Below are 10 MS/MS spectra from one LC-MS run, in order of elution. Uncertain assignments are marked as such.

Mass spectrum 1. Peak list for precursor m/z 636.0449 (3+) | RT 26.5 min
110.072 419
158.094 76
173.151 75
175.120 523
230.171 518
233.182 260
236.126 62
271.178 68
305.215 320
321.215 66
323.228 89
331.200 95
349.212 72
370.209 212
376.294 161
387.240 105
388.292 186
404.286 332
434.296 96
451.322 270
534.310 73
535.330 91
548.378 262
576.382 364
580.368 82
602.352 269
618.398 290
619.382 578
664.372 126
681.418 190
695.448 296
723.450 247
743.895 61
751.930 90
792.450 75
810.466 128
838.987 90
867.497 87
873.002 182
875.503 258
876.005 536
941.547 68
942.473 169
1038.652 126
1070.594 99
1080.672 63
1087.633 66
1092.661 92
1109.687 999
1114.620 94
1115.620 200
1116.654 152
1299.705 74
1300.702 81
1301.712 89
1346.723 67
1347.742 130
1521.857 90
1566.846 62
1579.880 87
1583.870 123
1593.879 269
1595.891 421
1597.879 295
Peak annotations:
451.322	y1+
580.368	y2+
681.418	y3+
810.466	y4+
751.930	y7++
404.286	b1+
535.330	b2+
664.372	b3+
434.296	y1-NH3+
792.450	y4-H2O+
376.294	a1+
305.215	whole tag
Interpretation: [+304.2071]-VMEK[+304.2071]ETEK[+304.2071] 0.90
Precursor mass error: +3.5 ppm

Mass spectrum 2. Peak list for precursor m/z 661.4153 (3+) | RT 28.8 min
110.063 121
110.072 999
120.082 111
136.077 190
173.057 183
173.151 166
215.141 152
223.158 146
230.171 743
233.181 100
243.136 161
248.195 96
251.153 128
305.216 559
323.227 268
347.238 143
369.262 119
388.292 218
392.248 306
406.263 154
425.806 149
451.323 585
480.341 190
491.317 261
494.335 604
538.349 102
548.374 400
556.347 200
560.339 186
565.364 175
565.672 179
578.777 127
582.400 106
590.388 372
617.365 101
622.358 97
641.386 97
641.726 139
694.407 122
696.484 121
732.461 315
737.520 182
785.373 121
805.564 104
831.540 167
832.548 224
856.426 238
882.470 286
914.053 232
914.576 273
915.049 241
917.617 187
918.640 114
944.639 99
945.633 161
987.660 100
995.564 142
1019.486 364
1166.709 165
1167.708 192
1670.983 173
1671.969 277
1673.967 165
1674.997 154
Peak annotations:
451.323	y1+
565.364	y2+
694.407	y3+
882.470	y5+
995.564	y6+
737.520	b1+
369.262	b1++
425.806	b2++
987.660	b3+
494.335	b3++
110.072	imm H
305.216	whole tag
Interpretation: [+304.2071]-K[+304.2071]LHIGMENK[+304.2071] 0.90
Precursor mass error: +13.9 ppm
Protein match: Unconventional myosin-Va (Myo5a, Q99104)

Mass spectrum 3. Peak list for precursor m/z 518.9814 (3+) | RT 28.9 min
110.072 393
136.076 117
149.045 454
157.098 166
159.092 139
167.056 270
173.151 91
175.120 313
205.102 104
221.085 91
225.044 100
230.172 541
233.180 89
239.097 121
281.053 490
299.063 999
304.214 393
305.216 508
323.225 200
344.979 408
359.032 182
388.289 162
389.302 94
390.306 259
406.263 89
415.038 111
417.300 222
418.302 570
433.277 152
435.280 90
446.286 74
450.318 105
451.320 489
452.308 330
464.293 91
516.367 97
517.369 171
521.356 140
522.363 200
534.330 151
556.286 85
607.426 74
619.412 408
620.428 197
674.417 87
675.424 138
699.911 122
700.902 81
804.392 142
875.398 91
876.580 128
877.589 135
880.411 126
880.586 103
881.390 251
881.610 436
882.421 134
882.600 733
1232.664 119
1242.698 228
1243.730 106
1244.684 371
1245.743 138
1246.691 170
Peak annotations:
175.120	y1+
607.426	y2+
304.214	y2++
433.277	b1+
534.330	b2+
159.092	imm W
305.216	whole tag
Interpretation: [+304.2071]-QTWIDK[+304.2071]R 0.50

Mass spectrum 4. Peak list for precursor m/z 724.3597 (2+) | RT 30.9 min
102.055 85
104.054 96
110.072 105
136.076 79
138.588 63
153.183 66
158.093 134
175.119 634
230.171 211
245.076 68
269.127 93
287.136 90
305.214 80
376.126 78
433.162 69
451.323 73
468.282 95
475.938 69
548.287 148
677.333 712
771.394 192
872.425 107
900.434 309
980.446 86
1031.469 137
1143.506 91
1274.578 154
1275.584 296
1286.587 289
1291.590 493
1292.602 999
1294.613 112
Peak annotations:
175.119	y1+
548.287	y4+
677.333	y5+
980.446	y8+
468.282	b1+
771.394	b4+
900.434	b5+
1031.469	b6+
158.093	y1-NH3+
287.136	y2-NH3+
245.076	internal DE
433.162	internal TSDE
102.055	imm E
104.054	imm M
136.076	imm Y
Interpretation: [+304.2071]-YTSDEMLER 0.99
Precursor mass error: +4.4 ppm
Protein match: Actin-binding LIM protein 3 (Ablim3, Q69ZX8)

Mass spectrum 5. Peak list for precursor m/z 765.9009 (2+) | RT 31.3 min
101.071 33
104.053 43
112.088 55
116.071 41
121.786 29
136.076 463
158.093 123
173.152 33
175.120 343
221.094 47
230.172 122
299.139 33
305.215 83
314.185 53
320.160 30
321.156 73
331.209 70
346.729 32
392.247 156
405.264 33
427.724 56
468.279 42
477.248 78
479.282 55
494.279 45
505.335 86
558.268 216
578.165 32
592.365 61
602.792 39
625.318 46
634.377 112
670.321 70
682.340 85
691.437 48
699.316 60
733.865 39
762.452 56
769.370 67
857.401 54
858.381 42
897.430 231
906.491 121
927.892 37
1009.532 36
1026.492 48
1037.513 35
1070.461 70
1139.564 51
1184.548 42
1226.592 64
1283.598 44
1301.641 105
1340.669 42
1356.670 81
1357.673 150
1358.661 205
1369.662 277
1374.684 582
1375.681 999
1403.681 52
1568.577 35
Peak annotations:
175.120	y1+
331.209	y3+
494.279	y4+
625.318	y5+
682.340	y6+
769.370	y7+
897.430	y8+
1139.564	y10+
392.247	b1+
505.335	b2+
634.377	b3+
906.491	b6+
1356.670	b10+
158.093	y1-NH3+
314.185	y3-NH3+
477.248	y4-NH3+
320.160	internal YGV
101.071	imm Q
104.053	imm M
112.088	imm R-NH3
136.076	imm Y
305.215	whole tag
Interpretation: [+304.2071]-SIEQSGMYGVR 0.99
Precursor mass error: +2.6 ppm
Protein match: Protein CEBPZOS (Cebpzos, Q8BTE5)

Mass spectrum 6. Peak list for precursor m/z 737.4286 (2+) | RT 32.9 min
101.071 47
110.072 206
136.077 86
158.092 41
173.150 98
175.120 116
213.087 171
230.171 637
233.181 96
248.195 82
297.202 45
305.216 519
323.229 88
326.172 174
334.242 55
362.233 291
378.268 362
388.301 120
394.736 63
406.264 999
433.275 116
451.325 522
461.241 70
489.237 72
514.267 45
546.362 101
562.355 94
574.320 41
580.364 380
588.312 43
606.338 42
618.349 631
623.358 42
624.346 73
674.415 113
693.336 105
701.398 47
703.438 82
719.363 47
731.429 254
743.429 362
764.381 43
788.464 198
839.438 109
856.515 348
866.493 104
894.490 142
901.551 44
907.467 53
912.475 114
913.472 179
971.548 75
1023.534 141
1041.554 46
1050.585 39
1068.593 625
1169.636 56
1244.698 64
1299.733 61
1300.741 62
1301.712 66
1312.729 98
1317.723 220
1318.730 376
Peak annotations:
451.325	y1+
580.364	y2+
743.429	y3+
856.515	y4+
971.548	y5+
1068.593	y6+
406.264	b1+
618.349	b3+
731.429	b4+
894.490	b5+
1023.534	b6+
562.355	y2-H2O+
1050.585	y6-H2O+
378.268	a1+
703.438	a4+
866.493	a5+
213.087	internal PD
326.172	internal PDL
489.237	internal PDLY
136.077	imm Y
305.216	whole tag
Interpretation: [+304.2071]-TPDLYEK[+304.2071] 0.99
Precursor mass error: +3.7 ppm
Protein match: Zinc finger ZZ-type and EF-hand domain-containing protein 1 (Zzef1, Q5SSH7)

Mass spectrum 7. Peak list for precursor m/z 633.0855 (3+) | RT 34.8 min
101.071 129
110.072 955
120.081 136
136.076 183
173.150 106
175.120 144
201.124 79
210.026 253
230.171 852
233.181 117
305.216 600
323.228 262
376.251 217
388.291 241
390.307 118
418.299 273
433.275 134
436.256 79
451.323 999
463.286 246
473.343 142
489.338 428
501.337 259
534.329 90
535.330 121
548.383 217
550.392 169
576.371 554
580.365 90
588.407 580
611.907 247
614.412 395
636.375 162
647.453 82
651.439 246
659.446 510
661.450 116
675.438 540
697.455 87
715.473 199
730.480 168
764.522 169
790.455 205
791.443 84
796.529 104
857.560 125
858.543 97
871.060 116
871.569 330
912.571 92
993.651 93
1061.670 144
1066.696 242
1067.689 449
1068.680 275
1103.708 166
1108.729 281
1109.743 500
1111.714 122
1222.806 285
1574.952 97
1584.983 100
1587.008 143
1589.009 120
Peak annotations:
451.323	y1+
580.365	y2+
1222.806	y5+
611.907	y5++
376.251	b1+
463.286	b2+
576.371	b3+
675.438	b4+
659.446	b7++
1108.729	y4-NH3+
305.216	whole tag
Interpretation: [+304.2071]-ASLVPLK[+304.2071]EK[+304.2071] 0.99
Precursor mass error: +6.2 ppm
Protein match: ATP synthase F(0) complex subunit f, mitochondrial (Atp5mf, P56135)

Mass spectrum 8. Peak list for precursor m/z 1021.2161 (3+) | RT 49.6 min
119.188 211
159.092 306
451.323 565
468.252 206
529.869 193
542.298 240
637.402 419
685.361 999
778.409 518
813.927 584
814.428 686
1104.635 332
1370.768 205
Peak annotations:
451.323	y1+
637.402	y2+
1104.635	y6+
542.298	b8++
685.361	b11++
778.409	b12++
813.927	b13++
159.092	imm W
814.428	b13++ iso1
Interpretation: [+304.2071]-NRPPGAADNTAWAVMTPQELWK[+304.2071] 0.90
Precursor mass error: +5.4 ppm
Protein match: Clustered mitochondria protein homolog (Cluh, Q5SW19)

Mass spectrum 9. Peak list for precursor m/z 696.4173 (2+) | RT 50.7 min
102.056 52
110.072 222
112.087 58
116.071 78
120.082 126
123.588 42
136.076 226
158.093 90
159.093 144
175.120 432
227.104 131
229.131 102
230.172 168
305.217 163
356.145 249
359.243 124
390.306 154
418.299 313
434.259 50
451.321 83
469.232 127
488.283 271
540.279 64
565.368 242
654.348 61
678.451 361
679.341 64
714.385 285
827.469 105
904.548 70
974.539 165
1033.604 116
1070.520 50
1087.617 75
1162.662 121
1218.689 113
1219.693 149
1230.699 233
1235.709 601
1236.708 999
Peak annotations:
175.120	y1+
359.243	y3+
488.283	y4+
714.385	y6+
827.469	y7+
974.539	y8+
418.299	b1+
565.368	b2+
678.451	b3+
904.548	b5+
1033.604	b6+
158.093	y1-NH3+
229.131	y2-NH3+
390.306	a1+
227.104	internal PE
356.145	internal PEE
469.232	internal LPEE
102.056	imm E
112.087	imm R-NH3
120.082	imm F
305.217	whole tag
Interpretation: [+304.2071]-LFLPEELAR 0.99
Precursor mass error: +4.0 ppm
Protein match: Neuferricin (Cyb5d2, Q5SSH8)

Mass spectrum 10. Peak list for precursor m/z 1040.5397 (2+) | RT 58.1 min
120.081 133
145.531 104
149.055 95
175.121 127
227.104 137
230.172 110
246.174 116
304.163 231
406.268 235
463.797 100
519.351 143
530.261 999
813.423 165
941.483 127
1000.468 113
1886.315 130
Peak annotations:
175.121	y1+
304.163	y2+
530.261	y4+
1000.468	y8+
406.268	b1+
519.351	b2+
227.104	internal PE
120.081	imm F
Interpretation: [+304.2071]-TLWLFDINQDPEER 0.90
Precursor mass error: +2.4 ppm
Protein match: Arylsulfatase B (Arsb, P50429)

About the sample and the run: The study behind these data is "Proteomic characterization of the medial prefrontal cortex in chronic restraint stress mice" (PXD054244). The origin of the sample is Mus musculus. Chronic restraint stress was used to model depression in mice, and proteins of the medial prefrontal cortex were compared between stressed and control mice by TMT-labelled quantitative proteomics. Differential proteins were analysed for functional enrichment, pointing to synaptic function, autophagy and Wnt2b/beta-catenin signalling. Conditions of this sample: material: medial prefrontal cortex. Digestion enzyme: trypsin. Mass spectrometer: Orbitrap Fusion Lumos.